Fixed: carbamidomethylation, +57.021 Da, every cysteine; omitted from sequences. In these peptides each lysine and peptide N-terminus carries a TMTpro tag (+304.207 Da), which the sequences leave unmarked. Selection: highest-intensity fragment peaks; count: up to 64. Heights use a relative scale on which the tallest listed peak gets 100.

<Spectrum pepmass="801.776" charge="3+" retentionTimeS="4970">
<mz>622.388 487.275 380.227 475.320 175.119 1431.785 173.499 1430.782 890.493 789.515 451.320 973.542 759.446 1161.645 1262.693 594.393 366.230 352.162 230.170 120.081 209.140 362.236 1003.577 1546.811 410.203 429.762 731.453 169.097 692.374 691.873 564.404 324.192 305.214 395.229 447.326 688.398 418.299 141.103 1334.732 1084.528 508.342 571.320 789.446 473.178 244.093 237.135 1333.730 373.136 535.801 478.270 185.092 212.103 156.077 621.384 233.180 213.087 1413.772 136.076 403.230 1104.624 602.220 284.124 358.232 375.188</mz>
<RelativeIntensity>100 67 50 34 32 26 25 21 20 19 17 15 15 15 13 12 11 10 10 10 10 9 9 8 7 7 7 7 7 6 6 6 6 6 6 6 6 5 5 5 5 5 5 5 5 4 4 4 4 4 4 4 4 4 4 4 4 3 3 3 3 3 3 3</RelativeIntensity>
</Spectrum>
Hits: {"GLFHVDPATGTITTTAILDR": "very high"}
Molecular formula: C101[13C]7H176N26[15N]2O33
Monoisotopic mass: 2402.3130 Da
Share of listed intensity explained: 78%
Bonds covered: 16 of 19
Protein: Protocadherin-16 (Dchs1, D4ACX8)
Taxon: Rattus norvegicus
Residues whose order the peaks leave open: T15-I17, L18-D19
Peak labels:
175.119	y1
403.230	y3
688.398	y6
789.446	y7
395.229	y7++
890.493	y8
1003.577	y9
1104.624	y10
1161.645	y11
1262.693	y12
1333.730	y13
1430.782	y14
362.236	b1
475.320	b2
622.388	b3
759.446	b4
380.227	b4++
429.762	b5++
973.542	b6
487.275	b6++
535.801	b7++
571.320	b8++
478.270	b6-H2O++
691.873	b11-H2O++
447.326	a2
594.393	a3
731.453	a4
141.103	int. PA-CO
169.097	int. PA
185.092	int. DP-CO
209.140	int. HV-CO
213.087	int. DP
237.135	int. HV
284.124	int. DPA
352.162	int. HVD
375.188	int. TTTA
120.081	imm(F)
305.214	intact tag
692.374	b11-H2O++ isotope
1334.732	y13 isotope
1431.785	y14 isotope

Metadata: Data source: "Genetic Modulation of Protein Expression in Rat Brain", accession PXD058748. Material from Rattus norvegicus was analysed. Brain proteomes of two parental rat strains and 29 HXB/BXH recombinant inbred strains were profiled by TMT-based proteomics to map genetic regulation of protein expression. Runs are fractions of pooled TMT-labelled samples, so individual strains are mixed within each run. Cleavage enzyme: trypsin. Precursors were fragmented using HCD; instrument: Orbitrap Fusion.